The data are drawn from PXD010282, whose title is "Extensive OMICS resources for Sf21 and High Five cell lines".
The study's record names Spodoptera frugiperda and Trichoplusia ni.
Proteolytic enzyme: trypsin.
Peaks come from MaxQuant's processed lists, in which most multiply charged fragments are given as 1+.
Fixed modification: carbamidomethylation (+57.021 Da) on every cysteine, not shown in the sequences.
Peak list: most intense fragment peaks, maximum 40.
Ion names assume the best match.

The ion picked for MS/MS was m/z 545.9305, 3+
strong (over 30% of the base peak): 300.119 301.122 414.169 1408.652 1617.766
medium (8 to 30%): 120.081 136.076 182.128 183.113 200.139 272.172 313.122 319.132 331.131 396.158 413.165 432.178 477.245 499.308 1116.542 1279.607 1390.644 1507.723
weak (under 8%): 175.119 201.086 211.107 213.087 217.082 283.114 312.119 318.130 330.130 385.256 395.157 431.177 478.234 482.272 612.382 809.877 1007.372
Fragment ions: 175.119: y1 +R | 272.172: y2 +P | 385.256: y3 +L | 612.382: y5 +LN | 477.245: y8^2+ +FGD(na) | 1116.542: y9 +Y | 1279.607: y10 +Y | 1408.652: y11 +E | 1507.723: y12 +V | 482.272: y4-17 | 1390.644: y11-18 | 211.107: b2-17 | 1007.372: b8-17 | 200.139: a2 | 120.081: immonium F | 136.076: immonium Y
Putative peptide: QVEYYFGDLNLPR with a sodium ion in place of a proton (+21.982 Da); the site is not settled, probability 0.90